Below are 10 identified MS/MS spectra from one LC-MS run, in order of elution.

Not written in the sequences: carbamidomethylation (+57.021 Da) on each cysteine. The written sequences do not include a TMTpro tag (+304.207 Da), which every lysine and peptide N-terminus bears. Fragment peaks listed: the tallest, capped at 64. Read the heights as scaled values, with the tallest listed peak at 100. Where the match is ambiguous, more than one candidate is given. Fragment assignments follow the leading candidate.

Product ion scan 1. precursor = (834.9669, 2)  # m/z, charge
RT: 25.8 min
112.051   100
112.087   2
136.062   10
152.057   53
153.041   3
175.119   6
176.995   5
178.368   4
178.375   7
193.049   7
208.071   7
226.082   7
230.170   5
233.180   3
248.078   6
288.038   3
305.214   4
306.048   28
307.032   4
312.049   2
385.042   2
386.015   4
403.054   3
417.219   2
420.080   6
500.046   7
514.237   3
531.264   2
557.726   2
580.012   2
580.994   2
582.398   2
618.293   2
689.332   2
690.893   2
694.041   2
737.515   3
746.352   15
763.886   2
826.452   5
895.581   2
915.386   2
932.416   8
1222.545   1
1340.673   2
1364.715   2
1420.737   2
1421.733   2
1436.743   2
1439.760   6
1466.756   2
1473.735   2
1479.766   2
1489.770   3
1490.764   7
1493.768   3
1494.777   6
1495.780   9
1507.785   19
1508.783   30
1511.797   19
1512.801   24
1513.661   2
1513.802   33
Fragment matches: 175.119 = y1 | 417.219 = y3 | 531.264 = y4 | 618.293 = y5 | 689.332 = y6 | 746.352 = y7 | 932.416 = y9 | 737.515 = b1 | 690.893 = b8++ | 514.237 = y4-NH3 | 915.386 = y9-NH3 | 895.581 = a3 | 826.452 = parent-NH3++ | 112.087 = immonium R-NH3 | 305.214 = intact tag
Candidates:
1. KGEGASNQNR, probability 90%

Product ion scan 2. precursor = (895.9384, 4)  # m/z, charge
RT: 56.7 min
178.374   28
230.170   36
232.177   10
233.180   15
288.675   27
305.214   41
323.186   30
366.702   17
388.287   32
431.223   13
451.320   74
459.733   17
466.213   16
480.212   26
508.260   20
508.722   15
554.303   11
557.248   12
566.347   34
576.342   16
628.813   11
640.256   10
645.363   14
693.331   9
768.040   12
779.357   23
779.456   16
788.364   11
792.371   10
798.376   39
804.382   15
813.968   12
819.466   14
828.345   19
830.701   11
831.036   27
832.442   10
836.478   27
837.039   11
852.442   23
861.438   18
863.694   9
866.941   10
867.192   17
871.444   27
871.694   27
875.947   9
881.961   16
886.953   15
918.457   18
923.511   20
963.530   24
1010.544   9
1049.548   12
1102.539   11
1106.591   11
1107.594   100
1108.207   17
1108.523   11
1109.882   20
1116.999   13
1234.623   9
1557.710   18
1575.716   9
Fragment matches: 451.320 = y1 | 566.347 = y2 | 779.456 = y5 | 836.478 = y6 | 923.511 = y7 | 1010.544 = y8 | 1107.594 = y9 | 554.303 = y9++ | 813.968 = y11++ | 963.530 = y15++ | 1049.548 = y17++ | 1234.623 = y21++ | 576.342 = b2 | 288.675 = b2++ | 480.212 = b5++ | 508.722 = b6++ | 557.248 = b7++ | 828.345 = b13++ | 645.363 = b3-H3PO4 | 323.186 = b3-H3PO4++ | 366.702 = b4-H3PO4++ | 861.438 = b5-H3PO4 | 431.223 = b5-H3PO4++ | 918.457 = b6-H3PO4 | 459.733 = b6-H3PO4++ | 508.260 = b7-H3PO4++ | 628.813 = b10-H3PO4++ | 693.331 = b11-H3PO4++ | 1557.710 = b13-H3PO4 | 779.357 = b13-H3PO4++ | 871.444 = parent-H3PO4++++ | 305.214 = intact tag | 871.694 = parent-H3PO4++++ 13C
Candidates:
1. RDS[Phospho]SEGPPGSEGDGGGQSKPSSGGGVDK, probability 90%
2. RDSS[Phospho]EGPPGSEGDGGGQSKPSSGGGVDK, probability 10%
Positional isomers that this scan does not fully resolve.

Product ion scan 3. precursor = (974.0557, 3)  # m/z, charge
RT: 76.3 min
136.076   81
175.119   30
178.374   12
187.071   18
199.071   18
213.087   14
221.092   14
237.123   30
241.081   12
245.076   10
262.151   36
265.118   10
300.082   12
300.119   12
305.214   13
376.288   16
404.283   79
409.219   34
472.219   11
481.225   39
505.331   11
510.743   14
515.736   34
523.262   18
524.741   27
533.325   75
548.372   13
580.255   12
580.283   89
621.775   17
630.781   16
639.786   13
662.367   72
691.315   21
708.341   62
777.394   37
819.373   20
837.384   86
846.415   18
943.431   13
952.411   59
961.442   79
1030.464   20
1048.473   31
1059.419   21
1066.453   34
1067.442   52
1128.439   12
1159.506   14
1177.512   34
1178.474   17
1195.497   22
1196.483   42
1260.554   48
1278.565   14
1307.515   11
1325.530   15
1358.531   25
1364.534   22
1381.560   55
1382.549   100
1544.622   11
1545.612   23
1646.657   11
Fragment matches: 175.119 = y1 | 262.151 = y2 | 409.219 = y3 | 523.262 = y4 | 580.283 = y5 | 708.341 = y6 | 837.384 = y7 | 952.411 = y8 | 1066.453 = y9 | 1195.497 = y10 | 1381.560 = y12 | 1544.622 = y13 | 404.283 = b1 | 533.325 = b2 | 662.367 = b3 | 777.394 = b4 | 1059.419 = b6 | 691.315 = y6-NH3 | 819.373 = y7-H2O | 1178.474 = y10-NH3 | 1307.515 = y11-NH3 | 1364.534 = y12-NH3 | 846.415 = b5-H3PO4 | 961.442 = b6-H3PO4 | 1048.473 = b7-H3PO4 | 1128.439 = b7-H2O | 1177.512 = b8-H3PO4 | 1278.565 = b9-H3PO4 | 1358.531 = b9-H2O | 376.288 = a1 | 505.331 = a2 | 187.071 = internal GE | 221.092 = internal YG | 237.123 = internal TY-CO | 245.076 = internal ED | 265.118 = internal TY | 136.076 = immonium Y | 305.214 = intact tag
Candidates:
1. VEEDS[Phospho]DSETYGEENDEQGNFSR, probability 99%

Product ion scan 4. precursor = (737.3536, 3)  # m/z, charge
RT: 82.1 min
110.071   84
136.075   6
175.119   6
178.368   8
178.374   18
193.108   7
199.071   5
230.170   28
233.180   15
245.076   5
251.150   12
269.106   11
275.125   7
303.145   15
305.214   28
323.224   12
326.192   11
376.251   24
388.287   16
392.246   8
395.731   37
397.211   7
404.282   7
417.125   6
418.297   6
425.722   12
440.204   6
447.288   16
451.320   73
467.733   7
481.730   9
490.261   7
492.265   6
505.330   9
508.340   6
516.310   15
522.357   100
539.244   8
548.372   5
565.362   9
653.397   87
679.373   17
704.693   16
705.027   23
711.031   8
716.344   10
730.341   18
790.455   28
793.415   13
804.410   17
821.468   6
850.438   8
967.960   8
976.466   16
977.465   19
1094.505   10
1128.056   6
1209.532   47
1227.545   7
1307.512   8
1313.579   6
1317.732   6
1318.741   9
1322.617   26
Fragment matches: 451.320 = y1 | 522.357 = y2 | 653.397 = y3 | 790.455 = y4 | 395.731 = y4++ | 376.251 = b1 | 447.288 = b2 | 1307.512 = b9 | 505.330 = y2-NH3 | 516.310 = b3-H3PO4 | 679.373 = b4-H3PO4 | 793.415 = b5-H3PO4 | 850.438 = b6-H3PO4 | 1094.505 = b8-H3PO4 | 1209.532 = b9-H3PO4 | 1322.617 = b10-H3PO4 | 730.341 = b11-H3PO4++ | 704.693 = parent-H3PO4+++ | 245.076 = internal ED | 251.150 = internal LH | 269.106 = internal HM | 417.125 = internal GEDD | 110.071 = immonium H | 136.075 = immonium Y | 305.214 = intact tag | 705.027 = parent-H3PO4+++ 13C
Candidates:
1. AAS[Phospho]YNGEDDLHMAK, probability 99%

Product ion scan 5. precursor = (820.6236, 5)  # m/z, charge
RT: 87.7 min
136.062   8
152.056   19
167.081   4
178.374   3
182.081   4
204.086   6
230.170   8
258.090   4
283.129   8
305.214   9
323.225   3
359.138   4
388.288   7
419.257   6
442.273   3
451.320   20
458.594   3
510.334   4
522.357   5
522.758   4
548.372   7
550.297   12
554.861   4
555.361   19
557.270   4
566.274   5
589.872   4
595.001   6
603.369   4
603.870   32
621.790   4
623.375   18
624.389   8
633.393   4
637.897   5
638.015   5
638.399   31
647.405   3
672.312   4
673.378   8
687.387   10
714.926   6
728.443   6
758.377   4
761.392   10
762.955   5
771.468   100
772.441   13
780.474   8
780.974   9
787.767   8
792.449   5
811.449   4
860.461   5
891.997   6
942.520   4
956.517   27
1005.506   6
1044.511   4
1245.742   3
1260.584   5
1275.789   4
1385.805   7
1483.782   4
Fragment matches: 451.320 = y1 | 687.387 = y6++ | 458.594 = y6+++ | 772.441 = y8++ | 442.273 = b1 | 555.361 = b2 | 1245.742 = b5 | 623.375 = b5++ | 728.443 = b7++ | 1005.506 = b11++ | 589.872 = y5-H3PO4++ | 1275.789 = y6-H3PO4 | 638.399 = y6-H3PO4++ | 762.955 = b8-H3PO4++ | 891.997 = b10-H3PO4++ | 956.517 = b11-H3PO4++ | 359.138 = internal PCT | 305.214 = intact tag
Candidates:
1. HIKEEPLS[Phospho]EEEPCTSTAVPS[Phospho]PEKK, probability 90%

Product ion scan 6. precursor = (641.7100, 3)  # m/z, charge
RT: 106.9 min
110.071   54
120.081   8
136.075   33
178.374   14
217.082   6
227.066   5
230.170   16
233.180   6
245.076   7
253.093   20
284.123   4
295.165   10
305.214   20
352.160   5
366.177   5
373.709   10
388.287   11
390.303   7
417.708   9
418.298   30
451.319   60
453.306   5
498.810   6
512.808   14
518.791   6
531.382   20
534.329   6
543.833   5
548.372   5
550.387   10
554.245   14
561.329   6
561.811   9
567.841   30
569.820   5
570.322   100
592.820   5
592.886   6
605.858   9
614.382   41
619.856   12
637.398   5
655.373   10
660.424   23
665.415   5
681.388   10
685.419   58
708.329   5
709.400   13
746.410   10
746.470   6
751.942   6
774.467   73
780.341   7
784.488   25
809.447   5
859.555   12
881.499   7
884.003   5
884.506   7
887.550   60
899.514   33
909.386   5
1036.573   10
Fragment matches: 451.319 = y1 | 614.382 = y2 | 685.419 = y3 | 784.488 = y4 | 899.514 = y5 | 1036.573 = y6 | 518.791 = y6++ | 418.298 = b1 | 531.382 = b2 | 660.424 = b3 | 774.467 = b4 | 887.550 = b5 | 512.808 = b6++ | 570.322 = b7++ | 619.856 = b8++ | 655.373 = b9++ | 881.499 = y5-H2O | 561.811 = b7-NH3++ | 390.303 = a1 | 746.470 = a4 | 859.555 = a5 | 253.093 = internal HD | 352.160 = internal HDV | 366.177 = internal LHD | 110.071 = immonium H | 136.075 = immonium Y | 305.214 = intact tag
Candidates:
1. IIENLHDVAYK, probability 99%

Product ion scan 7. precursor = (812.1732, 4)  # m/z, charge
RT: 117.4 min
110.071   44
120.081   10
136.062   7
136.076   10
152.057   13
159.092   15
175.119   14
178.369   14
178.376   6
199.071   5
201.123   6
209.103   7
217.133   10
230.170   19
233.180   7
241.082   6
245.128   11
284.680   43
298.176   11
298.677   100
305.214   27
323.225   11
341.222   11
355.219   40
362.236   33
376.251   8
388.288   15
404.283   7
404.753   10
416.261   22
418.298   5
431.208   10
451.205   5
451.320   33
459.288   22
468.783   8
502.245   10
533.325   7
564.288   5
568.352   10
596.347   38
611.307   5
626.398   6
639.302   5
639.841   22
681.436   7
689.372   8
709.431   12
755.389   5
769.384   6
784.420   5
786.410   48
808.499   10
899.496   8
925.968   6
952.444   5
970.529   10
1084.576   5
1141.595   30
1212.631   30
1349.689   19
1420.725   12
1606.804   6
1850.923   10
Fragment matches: 175.119 = y1 | 416.261 = y3 | 786.410 = y7 | 899.496 = y8 | 970.529 = y9 | 1084.576 = y10 | 1141.595 = y11 | 1212.631 = y12 | 1349.689 = y13 | 1420.725 = y14 | 1606.804 = y15 | 1850.923 = y17 | 925.968 = y17++ | 362.236 = b1 | 459.288 = b2 | 596.347 = b3 | 298.677 = b3++ | 709.431 = b4 | 355.219 = b4++ | 808.499 = b5 | 404.753 = b5++ | 468.783 = b6++ | 769.384 = y7-NH3 | 639.841 = b10-H2O++ | 689.372 = b11-H2O++ | 568.352 = a3 | 681.436 = a4 | 201.123 = internal TV | 209.103 = internal AH | 217.133 = internal PF-CO | 245.128 = internal PF | 298.176 = internal TVP | 431.208 = internal PFW | 502.245 = internal PFWA | 639.302 = internal PFWAH | 110.071 = immonium H | 120.081 = immonium F | 159.092 = immonium W | 305.214 = intact tag
Candidates:
1. GPHLVQSDGTVPFWAHAGNAIPSADQIR, probability 99%

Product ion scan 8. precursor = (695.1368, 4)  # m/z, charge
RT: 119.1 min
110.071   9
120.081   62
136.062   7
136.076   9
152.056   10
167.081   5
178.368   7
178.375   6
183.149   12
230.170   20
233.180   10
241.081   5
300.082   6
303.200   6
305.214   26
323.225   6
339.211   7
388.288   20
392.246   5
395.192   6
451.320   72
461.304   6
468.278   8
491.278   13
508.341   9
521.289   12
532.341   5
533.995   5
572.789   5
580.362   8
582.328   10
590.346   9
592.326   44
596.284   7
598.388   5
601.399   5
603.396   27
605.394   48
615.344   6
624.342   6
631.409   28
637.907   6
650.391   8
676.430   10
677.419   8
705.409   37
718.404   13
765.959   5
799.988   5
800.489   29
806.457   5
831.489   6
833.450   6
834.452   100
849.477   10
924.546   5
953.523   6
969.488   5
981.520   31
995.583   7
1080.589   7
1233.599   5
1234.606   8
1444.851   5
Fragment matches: 451.320 = y1 | 508.341 = y2 | 605.394 = y3 | 303.200 = y3++ | 676.430 = y4 | 603.396 = y6++ | 849.477 = y10++ | 392.246 = b1 | 521.289 = b2 | 592.326 = b3 | 705.409 = b4 | 834.452 = b5 | 981.520 = b6 | 1080.589 = b7 | 637.907 = y7-H3PO4++ | 800.489 = y10-H3PO4++ | 677.419 = a4 | 806.457 = a5 | 953.523 = a6 | 601.399 = internal PKA | 120.081 = immonium F | 305.214 = intact tag
Candidates:
1. SEALEFVPIDS[Phospho]PKAPGK, probability 99%

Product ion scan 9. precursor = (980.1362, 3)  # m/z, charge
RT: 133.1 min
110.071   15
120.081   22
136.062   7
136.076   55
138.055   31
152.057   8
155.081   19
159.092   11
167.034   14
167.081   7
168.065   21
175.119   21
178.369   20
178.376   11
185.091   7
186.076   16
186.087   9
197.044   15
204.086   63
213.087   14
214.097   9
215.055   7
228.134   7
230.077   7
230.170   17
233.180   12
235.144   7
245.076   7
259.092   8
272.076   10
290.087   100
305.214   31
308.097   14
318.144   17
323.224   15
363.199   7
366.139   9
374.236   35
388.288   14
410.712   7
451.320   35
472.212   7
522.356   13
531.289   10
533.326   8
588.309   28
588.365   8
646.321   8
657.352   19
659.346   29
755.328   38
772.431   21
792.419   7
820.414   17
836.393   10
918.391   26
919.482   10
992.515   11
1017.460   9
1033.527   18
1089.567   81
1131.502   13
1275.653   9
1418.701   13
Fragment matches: 175.119 = y1 | 363.199 = y3 | 531.289 = y5 | 588.309 = y6 | 659.346 = y7 | 772.431 = y8 | 992.515 = y10 | 1089.567 = y11 | 1418.701 = y15 | 472.212 = b1 | 755.328 = b4 | 918.391 = b5 | 1017.460 = b6 | 1131.502 = b7 | 657.352 = b4-H3PO4 | 820.414 = b5-H3PO4 | 919.482 = b6-H3PO4 | 1033.527 = b7-H3PO4 | 1275.653 = b9-H3PO4 | 318.144 = internal PGY | 120.081 = immonium F | 136.076 = immonium Y | 305.214 = intact tag
Candidates:
1. S[Phospho]PGEYVNIEFGSGQPGYLAGPATSR, probability 99%

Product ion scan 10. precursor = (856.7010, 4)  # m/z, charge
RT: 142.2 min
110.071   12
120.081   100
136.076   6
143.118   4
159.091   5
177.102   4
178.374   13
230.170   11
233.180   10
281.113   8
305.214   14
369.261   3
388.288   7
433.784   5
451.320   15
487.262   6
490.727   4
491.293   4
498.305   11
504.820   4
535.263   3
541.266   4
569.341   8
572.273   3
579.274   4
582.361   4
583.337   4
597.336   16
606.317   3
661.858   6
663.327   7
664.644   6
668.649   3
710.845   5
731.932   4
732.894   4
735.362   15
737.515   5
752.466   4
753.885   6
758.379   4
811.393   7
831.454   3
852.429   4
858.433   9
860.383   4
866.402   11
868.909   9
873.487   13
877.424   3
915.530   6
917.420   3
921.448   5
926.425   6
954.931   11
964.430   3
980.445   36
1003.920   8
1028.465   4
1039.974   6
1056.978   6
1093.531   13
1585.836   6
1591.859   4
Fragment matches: 451.320 = y1 | 582.361 = y2 | 752.466 = y4 | 915.530 = y5 | 731.932 = y7++ | 873.487 = y10++ | 491.293 = b1 | 606.317 = b2 | 735.362 = b3 | 866.402 = b4 | 980.445 = b5 | 1093.531 = b6 | 831.454 = internal PADKD | 110.071 = immonium H | 136.076 = immonium Y | 159.091 = immonium W | 305.214 = intact tag
Candidates:
1. WDEMNILATYHPADKDYGLMK, probability 99%

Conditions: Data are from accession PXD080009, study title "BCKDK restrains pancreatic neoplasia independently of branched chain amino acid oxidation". The specimen is from Mus musculus. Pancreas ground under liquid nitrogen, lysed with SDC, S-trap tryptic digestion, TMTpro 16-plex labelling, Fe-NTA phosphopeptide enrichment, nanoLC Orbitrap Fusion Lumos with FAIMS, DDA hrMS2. The protein sample was treated with trypsin for digestion. The instrument was Orbitrap Fusion Lumos, and the fragmentation method was HCD.